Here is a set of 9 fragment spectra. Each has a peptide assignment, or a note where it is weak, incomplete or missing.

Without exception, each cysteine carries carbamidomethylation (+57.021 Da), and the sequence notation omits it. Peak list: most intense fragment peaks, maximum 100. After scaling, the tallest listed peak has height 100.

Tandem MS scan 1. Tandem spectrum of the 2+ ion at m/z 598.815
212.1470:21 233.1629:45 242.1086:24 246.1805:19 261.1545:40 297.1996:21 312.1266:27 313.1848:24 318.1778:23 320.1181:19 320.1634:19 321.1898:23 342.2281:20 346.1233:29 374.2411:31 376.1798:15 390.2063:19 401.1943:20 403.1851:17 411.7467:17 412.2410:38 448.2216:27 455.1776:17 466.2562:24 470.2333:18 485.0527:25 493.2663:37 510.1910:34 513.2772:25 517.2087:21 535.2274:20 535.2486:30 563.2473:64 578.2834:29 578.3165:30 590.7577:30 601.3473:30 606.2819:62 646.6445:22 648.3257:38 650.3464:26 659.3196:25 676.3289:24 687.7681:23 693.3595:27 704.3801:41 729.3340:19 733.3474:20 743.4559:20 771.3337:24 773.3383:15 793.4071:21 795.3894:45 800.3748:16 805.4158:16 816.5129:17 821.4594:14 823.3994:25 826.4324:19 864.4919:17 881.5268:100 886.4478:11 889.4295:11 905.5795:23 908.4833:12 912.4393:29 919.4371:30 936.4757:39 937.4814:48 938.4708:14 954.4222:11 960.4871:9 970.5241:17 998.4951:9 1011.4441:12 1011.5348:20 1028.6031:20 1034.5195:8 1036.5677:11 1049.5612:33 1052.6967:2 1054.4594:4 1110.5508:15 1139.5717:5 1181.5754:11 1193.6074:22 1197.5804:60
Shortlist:
* FLDKDGFINK - 0.99
Bonds covered: 7 of 9; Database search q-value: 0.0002
Marked peaks:
233.1629	a2
261.1545	b2
936.4757	b8
1049.5612	y9
374.2411	y3
919.4371	y8-NH3
693.3595	y6
823.3994	b7
676.3289	b6
376.1798	b3
821.4594	y7
908.4833	a8

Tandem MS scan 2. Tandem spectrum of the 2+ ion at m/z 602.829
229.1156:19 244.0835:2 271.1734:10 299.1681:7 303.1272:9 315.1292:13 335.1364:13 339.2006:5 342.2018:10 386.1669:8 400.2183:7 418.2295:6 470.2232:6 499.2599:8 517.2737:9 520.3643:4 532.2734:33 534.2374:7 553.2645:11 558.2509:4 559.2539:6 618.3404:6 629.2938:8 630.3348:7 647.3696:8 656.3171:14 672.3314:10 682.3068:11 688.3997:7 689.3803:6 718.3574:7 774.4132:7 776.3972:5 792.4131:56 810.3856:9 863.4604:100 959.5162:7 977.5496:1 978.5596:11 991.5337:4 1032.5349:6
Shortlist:
* DLIAFLNEAAK - 0.99
Bonds covered: 5 of 10; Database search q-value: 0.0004
Marked peaks:
863.4604	y8
792.4131	y7
532.2734	y5
229.1156	b2
315.1292	int. NEA
271.1734	y3-H2O
342.2018	b3
386.1669	int. NEAA
774.4132	y7-H2O
400.2183	y4-H2O
959.5162	y9-NH3
418.2295	y4

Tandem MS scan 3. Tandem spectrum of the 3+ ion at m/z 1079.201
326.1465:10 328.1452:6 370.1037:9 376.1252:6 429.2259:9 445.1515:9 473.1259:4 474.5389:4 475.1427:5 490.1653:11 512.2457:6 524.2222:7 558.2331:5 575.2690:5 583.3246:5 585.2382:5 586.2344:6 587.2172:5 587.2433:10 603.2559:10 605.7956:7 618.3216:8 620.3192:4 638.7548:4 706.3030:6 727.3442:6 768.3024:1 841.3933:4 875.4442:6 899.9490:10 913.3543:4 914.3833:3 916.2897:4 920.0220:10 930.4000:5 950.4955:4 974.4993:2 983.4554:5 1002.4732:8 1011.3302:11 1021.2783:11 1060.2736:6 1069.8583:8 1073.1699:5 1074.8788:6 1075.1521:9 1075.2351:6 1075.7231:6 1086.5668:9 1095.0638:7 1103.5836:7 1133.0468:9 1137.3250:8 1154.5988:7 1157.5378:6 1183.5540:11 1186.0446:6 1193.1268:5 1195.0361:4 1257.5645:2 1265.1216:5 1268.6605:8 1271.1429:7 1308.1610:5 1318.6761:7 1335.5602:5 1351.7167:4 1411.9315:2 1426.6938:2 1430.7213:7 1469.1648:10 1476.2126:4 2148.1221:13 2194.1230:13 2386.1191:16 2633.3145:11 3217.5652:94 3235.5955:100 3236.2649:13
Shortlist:
* QCSNLPTELPQLLSDIESHVPWASESLGK - 0.90
Bonds covered: 8 of 28; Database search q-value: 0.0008
Marked peaks:
3235.5955	p
490.1653	b4
2633.3145	y24
603.2559	b5
1268.6605	y23^2+
1430.7213	y26^2+
376.1252	b3
586.2344	b5-NH3
585.2382	b5-H2O
930.4000	b8
1308.1610	y24-H2O^2+
620.3192	y6
913.3543	b8-NH3
1426.6938	y13
974.4993	y9

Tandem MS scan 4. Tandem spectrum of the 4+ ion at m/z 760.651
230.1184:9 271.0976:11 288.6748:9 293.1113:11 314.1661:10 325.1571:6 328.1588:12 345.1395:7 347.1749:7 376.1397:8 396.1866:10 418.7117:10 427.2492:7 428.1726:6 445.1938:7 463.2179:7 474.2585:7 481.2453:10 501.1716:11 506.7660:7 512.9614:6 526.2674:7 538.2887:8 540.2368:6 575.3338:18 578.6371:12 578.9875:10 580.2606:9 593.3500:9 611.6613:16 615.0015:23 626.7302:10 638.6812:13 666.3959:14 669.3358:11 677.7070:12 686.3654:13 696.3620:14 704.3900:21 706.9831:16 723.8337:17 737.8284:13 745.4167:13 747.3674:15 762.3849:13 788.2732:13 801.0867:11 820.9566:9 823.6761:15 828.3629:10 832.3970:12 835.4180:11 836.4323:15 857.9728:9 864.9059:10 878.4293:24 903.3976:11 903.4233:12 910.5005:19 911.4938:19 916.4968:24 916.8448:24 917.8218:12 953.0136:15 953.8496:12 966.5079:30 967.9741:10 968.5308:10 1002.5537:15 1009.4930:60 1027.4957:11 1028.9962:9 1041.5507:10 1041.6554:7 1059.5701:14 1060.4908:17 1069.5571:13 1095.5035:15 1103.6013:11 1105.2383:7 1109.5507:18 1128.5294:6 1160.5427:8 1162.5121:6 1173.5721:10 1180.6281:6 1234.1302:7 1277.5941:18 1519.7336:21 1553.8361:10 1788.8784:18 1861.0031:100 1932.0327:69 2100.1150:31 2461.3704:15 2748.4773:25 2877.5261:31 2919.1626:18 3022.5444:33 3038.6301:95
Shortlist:
* YETSVLHKPTVIHLNQAVSSMEVESLK - 0.90
Bonds covered: 11 of 26; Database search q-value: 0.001
Marked peaks:
1861.0031	b16
1932.0327	b17
1009.4930	y9
2100.1150	b19-H2O
966.5079	b17^2+
916.4968	y25^3+
704.3900	y6
575.3338	y5
836.4323	y15^2+
1059.5701	b19^2+
686.3654	y6-H2O
677.7070	b18^3+
835.4180	y7
293.1113	b2
1041.5507	y19^2+
857.9728	b15-H2O^2+
580.2606	b5
445.1938	int. EVES

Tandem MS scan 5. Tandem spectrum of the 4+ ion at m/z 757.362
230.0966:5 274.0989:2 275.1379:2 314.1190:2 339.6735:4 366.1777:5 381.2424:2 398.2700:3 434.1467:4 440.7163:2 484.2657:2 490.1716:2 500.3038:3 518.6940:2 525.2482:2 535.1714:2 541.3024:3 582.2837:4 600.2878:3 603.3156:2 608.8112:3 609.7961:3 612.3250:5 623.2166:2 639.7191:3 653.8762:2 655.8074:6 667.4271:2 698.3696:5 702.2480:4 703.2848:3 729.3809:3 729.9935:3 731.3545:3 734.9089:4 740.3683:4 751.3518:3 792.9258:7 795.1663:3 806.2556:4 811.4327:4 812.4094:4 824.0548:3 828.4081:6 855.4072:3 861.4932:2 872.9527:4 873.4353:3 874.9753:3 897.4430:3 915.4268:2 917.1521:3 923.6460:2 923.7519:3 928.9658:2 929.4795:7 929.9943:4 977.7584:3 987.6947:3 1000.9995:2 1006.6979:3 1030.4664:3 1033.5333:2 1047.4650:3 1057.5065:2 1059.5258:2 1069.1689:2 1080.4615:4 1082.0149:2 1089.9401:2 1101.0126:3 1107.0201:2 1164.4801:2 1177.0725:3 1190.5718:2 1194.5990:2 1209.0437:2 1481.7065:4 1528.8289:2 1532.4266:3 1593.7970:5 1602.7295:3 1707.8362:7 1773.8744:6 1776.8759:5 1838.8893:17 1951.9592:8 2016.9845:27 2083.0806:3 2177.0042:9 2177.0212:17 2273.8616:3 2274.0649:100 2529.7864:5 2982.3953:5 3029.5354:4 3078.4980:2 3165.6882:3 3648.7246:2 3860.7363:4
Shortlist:
* IQAIDATDSCIMDIGLDHM[+15.9949]VGLEHVEK - 0.90
Bonds covered: 10 of 26; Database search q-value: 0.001
Marked peaks:
1838.8893	y16
1951.9592	y17
1707.8362	y15
828.4081	b8
612.3250	b6
740.3683	y13^2+
811.4327	y7
541.3024	b5
731.3545	y13-H2O^2+
897.4430	b9-H2O
915.4268	b9
1194.5990	y10

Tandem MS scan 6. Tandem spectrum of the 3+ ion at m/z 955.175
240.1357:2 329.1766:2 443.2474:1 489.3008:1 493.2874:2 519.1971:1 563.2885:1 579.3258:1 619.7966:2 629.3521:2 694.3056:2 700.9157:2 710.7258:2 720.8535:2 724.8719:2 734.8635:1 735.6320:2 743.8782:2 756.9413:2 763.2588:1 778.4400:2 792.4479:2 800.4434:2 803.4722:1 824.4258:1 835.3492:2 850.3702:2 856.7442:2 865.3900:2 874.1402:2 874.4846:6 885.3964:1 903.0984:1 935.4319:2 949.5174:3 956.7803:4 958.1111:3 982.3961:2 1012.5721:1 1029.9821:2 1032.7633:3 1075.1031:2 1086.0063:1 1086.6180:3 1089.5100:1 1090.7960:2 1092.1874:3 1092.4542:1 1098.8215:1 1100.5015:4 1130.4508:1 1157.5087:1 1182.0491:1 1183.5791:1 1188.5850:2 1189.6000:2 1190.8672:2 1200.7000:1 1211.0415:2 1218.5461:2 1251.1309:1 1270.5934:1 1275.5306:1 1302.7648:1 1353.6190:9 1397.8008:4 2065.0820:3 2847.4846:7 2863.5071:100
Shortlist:
* EDPVHHQLYYALPTITGKPVDTQLK - 0.90
Bonds covered: 7 of 24; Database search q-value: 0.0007
Marked peaks:
2863.5071	p
1353.6190	b11
1397.8008	y13
1086.6180	y10
800.4434	y7
493.2874	y9^2+
1075.1031	y19^2+
489.3008	y4

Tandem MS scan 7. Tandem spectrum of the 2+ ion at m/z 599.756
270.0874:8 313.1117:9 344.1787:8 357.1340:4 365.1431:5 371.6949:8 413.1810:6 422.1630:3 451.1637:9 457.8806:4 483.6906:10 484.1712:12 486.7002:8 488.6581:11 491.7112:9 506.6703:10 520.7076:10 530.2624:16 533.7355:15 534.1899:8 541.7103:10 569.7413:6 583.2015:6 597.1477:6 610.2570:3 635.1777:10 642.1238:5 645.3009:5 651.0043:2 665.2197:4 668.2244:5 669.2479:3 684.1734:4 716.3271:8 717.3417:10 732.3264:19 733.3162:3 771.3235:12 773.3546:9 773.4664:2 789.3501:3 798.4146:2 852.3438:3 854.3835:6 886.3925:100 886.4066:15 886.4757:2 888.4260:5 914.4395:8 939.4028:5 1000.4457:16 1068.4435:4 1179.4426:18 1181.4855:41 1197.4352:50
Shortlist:
* NHSSENEEPR - 0.60
Marked peaks:
530.2624	y4
533.7355	y9-H2O^2+
773.3546	y6
669.2479	b6

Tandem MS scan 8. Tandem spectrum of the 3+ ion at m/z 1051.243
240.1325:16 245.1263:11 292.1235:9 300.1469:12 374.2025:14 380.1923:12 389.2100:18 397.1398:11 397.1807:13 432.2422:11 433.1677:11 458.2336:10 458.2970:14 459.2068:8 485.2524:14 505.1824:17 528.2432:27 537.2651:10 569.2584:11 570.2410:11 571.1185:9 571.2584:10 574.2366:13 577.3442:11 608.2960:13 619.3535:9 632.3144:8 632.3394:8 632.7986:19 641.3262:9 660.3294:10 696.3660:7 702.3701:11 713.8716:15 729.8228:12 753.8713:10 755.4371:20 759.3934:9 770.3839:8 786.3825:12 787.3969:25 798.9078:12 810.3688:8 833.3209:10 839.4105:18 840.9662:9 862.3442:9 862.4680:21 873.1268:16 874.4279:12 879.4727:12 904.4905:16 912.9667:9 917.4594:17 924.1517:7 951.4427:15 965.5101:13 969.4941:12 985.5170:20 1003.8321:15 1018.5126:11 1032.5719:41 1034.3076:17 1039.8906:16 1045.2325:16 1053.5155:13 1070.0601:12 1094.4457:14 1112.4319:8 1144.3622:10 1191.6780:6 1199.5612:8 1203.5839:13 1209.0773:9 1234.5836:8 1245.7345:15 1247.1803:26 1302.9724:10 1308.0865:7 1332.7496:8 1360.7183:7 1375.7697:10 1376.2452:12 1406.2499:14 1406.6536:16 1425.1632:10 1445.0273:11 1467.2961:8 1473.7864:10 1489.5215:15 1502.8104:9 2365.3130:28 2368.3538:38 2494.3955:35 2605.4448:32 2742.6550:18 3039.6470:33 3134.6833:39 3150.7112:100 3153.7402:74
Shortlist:
* LSGSGSGLQSLTNILHLCSPLTSEKIPTLK - 0.90
Bonds covered: 8 of 29; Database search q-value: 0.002
Marked peaks:
1032.5719	y18^2+
2365.3130	y21
528.2432	b7-H2O
1247.1803	y22^2+
787.3969	b9
862.4680	y15^2+
240.1325	b3-H2O
1045.2325	p-H2O^3+
458.2970	y4
874.4279	b10
969.4941	b11-H2O
1473.7864	y13
1375.7697	y25^2+
641.3262	b8-H2O
759.3934	a9
1467.2961	y28-H2O^2+

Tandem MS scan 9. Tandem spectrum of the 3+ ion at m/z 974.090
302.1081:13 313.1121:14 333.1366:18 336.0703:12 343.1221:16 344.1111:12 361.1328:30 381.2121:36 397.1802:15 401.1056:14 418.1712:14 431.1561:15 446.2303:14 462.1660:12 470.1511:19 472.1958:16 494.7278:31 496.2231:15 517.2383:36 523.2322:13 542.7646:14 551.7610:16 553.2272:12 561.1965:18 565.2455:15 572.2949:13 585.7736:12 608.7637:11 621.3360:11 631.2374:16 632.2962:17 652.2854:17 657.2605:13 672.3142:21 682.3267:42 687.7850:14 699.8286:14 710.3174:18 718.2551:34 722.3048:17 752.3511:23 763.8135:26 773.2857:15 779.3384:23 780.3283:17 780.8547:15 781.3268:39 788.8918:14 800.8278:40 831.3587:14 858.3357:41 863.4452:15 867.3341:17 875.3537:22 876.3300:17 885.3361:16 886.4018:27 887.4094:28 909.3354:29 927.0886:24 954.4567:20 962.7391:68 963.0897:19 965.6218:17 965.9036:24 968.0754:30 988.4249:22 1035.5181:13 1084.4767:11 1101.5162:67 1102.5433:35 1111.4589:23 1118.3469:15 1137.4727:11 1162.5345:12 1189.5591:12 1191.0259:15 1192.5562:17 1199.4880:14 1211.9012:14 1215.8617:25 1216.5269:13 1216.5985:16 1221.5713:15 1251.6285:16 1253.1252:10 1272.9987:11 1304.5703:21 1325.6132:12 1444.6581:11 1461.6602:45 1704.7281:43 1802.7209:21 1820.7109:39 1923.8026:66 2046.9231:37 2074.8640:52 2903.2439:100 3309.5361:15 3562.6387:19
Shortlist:
* KADMANEDLLSDGTNENESGFWDSFK - 0.90
Bonds covered: 10 of 25; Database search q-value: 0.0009
Marked peaks:
1101.5162	b10
2074.8640	b20-NH3
1461.6602	b14
1704.7281	b16
682.3267	y5
858.3357	b8-NH3
800.8278	y14-NH3^2+
381.2121	y3
517.2383	b5
494.7278	b9^2+
968.0754	p-H2O^3+
361.1328	int. SDGT
887.4094	y7 M+1
886.4018	y7
965.9036	b18-NH3^2+
779.3384	b15-H2O^2+
1111.4589	b21-NH3^2+
875.3537	b8
988.4249	b9
1802.7209	y16-NH3
652.2854	b12^2+
1199.4880	y10-NH3
1216.5269	y10
585.7736	b11-H2O^2+
608.7637	y10^2+
1084.4767	b10-NH3

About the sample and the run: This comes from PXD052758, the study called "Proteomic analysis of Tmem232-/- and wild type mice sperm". Derived from Mus musculus. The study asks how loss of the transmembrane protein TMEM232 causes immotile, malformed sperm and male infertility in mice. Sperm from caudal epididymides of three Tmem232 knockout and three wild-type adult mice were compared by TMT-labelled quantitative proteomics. The proteins underwent trypsin digestion. Instrument of acquisition: timsTOF Pro. The peak lists were processed by MaxQuant, which moves fragments of known charge to their 1+ m/z.